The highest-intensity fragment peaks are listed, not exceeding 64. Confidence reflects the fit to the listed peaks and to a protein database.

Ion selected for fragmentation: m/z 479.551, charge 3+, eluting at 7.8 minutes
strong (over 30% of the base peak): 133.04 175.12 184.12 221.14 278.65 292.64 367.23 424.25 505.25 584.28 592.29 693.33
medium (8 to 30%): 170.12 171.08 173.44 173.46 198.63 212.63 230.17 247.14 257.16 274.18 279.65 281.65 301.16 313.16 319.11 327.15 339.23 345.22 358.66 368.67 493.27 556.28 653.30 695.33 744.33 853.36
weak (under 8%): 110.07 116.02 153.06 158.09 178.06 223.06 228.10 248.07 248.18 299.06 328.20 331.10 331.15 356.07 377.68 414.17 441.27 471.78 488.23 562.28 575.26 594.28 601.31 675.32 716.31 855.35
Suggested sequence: [+229.1629]-HGC[+57.0215]C[+57.0215]TSC[+57.0215]AVR (0.99)
Chemical formula: C52[13C]4H94N19[15N]O18S3
Theoretical neutral mass: 1435.6322 Da
Intensity explained: 60%
Cleavages seen: 9 of 9
Protein: Ferredoxin C 2, chloroplastic (FDC2, Q9C7Y4)
Species: Arabidopsis thaliana
Neutral mass: 1435.631 Da
Residues the ladder does not order: none
Fragment assignments:
110.07: H immonium
133.04: C(cam) immonium
158.09: y1-NH3
175.12: y1
184.12: b1++
212.63: b2++
230.17: cleaved tag
248.07: int(SC[+57.0215])
257.16: y2-NH3
274.18: y2
292.64: b3++
319.11: int(SC[+57.0215]A)
328.20: y3-NH3
331.15: int(C[+57.0215]AV)
339.23: a1
345.22: y3
367.23: b1
414.17: b5-H2O++
424.25: b2
488.23: y4-NH3
505.25: y4
556.28: a3
575.26: y5-NH3
584.28: b3
592.29: y5
675.32: y6-H2O
693.33: y6
853.36: y7

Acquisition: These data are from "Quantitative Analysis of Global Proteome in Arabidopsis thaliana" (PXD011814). Sample from Arabidopsis thaliana. Experimental condition: material: seedling. Proteins were proteolysed with trypsin. Mass spectrometer Q Exactive, fragmentation HCD.